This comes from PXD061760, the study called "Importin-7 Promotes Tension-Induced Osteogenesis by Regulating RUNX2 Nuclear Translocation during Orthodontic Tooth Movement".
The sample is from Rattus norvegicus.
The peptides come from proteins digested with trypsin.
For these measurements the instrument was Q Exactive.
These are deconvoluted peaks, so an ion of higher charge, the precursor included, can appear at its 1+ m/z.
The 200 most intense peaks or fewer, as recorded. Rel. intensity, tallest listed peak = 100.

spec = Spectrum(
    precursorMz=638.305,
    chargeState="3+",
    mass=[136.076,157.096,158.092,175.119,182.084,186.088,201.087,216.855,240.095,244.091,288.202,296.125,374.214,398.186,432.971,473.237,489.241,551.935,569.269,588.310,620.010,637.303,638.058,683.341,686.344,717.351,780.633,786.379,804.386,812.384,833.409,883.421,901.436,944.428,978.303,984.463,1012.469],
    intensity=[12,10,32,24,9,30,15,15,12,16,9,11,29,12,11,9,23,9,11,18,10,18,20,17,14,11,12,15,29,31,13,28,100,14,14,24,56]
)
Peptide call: SRPVNEEAEPSEVDAAGR
Match confidence: 0.99
Elemental formula: C77H125N25O32
Monoisotopic mass: 1911.8922 Da
Matched intensity: 61%
Bond coverage: 10 of 17
Protein's organism: Rattus norvegicus
Termini: one end was not made by the enzyme
Order not fixed by the main ion series: S1-E6, A15-G17
Ions assigned: 901.436: y9, 1012.469: b9, 158.092: y1-17, 812.384: b7, 804.386: y8, 374.214: y4, 883.421: b8, 175.119: y1, 489.241: y5, 588.310: y6, 683.341: b6, 244.091: internal NE, 786.379: y8-18, 201.087: internal EA, 398.186: b7-17^2, 717.351: y7